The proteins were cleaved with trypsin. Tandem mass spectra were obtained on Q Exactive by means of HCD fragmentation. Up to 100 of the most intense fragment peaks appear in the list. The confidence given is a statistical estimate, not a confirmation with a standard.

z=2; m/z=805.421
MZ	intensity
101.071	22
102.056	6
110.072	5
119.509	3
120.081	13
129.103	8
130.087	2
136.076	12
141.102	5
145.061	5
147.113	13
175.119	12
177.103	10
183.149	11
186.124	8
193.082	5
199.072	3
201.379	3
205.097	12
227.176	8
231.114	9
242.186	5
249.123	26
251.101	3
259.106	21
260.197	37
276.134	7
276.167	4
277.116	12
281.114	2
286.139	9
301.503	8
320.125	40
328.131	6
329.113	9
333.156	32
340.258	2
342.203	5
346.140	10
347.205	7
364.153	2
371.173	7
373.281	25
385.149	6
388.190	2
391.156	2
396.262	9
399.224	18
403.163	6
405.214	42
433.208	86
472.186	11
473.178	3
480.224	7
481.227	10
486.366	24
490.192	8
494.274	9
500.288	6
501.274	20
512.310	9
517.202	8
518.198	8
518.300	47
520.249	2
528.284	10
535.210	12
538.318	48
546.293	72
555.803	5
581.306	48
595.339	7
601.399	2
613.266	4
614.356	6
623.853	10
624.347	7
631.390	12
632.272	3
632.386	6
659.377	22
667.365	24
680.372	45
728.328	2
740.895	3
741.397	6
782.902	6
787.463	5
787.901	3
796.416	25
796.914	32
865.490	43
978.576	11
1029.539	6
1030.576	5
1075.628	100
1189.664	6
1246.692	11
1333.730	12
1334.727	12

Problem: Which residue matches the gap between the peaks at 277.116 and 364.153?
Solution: The residue mass of serine (S) is 87.032, which matches the gap of 87.037.

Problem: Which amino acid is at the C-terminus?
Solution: Arginine, symbol R.

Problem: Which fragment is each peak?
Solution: 175.119 (y1), 276.167 (y2), 347.205 (y3), 494.274 (y4), 581.306 (y5), 680.372 (y6), 865.490 (y7), 978.576 (y8), 1075.628 (y9), 538.318 (y9++), 1189.664 (y10), 595.339 (y10++), 1246.692 (y11), 623.853 (y11++), 1333.730 (y12), 667.365 (y12++), 740.895 (y13++), 277.116 (b2), 364.153 (b3), 535.210 (b5), 632.272 (b6), 1029.539 (b9), 259.106 (b2-H2O), 346.140 (b3-H2O), 403.163 (b4-H2O), 517.202 (b5-H2O), 728.328 (b7-NH3), 102.056 (a1), 249.123 (a2), 796.416 (parent-H2O++), 796.914 (parent-NH3++), 145.061 (internal SG), 396.262 (internal PIK[+57.0215]), 405.214 (internal VSFA), 120.081 (immonium F), 1334.727 (y12 isotope)

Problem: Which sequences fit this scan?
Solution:
- EFSGNPIK[+57.0215]VSFATR - 90%

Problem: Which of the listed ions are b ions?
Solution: b2, b3, b5, b6 and b9.